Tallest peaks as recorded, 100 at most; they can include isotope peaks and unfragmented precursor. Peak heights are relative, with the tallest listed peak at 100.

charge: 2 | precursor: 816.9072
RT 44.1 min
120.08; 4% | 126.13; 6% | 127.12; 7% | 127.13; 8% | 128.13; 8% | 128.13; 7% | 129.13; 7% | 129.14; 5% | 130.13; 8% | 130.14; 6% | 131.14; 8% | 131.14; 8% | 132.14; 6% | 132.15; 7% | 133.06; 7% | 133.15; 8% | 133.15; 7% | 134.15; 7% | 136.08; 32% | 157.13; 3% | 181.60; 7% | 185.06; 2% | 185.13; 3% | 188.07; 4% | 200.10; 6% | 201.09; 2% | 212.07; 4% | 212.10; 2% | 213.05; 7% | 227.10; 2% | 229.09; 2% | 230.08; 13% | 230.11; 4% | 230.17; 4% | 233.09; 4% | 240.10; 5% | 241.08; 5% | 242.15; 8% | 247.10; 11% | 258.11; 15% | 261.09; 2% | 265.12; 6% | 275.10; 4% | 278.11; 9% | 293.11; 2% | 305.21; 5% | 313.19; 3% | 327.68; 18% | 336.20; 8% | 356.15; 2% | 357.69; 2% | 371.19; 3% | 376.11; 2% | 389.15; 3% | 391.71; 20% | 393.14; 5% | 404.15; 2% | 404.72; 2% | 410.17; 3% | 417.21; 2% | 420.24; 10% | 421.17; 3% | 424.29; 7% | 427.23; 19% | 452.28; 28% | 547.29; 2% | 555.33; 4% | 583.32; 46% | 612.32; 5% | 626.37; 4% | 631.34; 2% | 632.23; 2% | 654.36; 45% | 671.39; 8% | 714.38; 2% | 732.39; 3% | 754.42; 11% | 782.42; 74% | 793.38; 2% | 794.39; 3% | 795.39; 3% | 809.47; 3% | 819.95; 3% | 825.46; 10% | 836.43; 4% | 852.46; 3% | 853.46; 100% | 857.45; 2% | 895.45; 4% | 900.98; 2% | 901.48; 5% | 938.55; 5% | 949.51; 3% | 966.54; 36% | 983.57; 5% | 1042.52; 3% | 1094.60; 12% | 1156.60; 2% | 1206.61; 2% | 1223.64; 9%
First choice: [TMTpro]-FMAQALQEYNN
Estimated confidence: 0.99
Could also be: n/a
Error: +3.7 ppm | Intensity explained: 76% | Backbone bonds with an ion: 9 of 10 | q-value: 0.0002 | Neutral mass: 1631.800 Da | Termini: one end was not made by the enzyme
Labelled peaks:
- immonium F, 120.08
- reporter ion, 126.13
- reporter ion, 127.12
- reporter ion, 127.13
- reporter ion, 128.13
- reporter ion, 128.13
- reporter ion, 129.13
- reporter ion, 129.14
- reporter ion, 130.13
- reporter ion, 130.14
- reporter ion, 131.14
- reporter ion, 131.14
- reporter ion, 132.14
- reporter ion, 132.15
- reporter ion, 133.15
- reporter ion, 133.15
- reporter ion, 134.15
- immonium Y, 136.08
- AL-CO internal, 157.13
- AL internal, 185.13
- AQ internal, 200.10
- y2-H2O, 229.09
- y2-NH3, 230.08
- QE-CO internal, 230.11
- QE-H2O internal, 240.10
- LQ internal, 242.15
- y2, 247.10
- QE internal, 258.11
- EY-CO internal, 265.12
- EY-H2O internal, 275.10
- YN internal, 278.11
- EY internal, 293.11
- tag ion, 305.21
- QAL internal, 313.19
- LQE internal, 371.19
- y3-NH3, 393.14
- y3, 410.17
- QEY internal, 421.17
- a1, 424.29
- b1, 452.28
- a2, 555.33
- b2, 583.32
- a3, 626.37
- b3, 654.36
- a4, 754.42
- b4, 782.42
- a5, 825.46
- b5-NH3, 836.43
- b5, 853.46
- a6, 938.55
- b6-NH3, 949.51
- b6, 966.54
- b7, 1094.60
- b8-NH3, 1206.61
- b8, 1223.64

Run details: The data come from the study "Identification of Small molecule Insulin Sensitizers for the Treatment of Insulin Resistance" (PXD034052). The sample comes from Mus musculus. Recorded for this sample: multiplex: pooled TMTpro-16plex channels of mixed experimental conditions. Cleavage enzyme: trypsin. Mass spectrometer Orbitrap Eclipse, fragmentation HCD.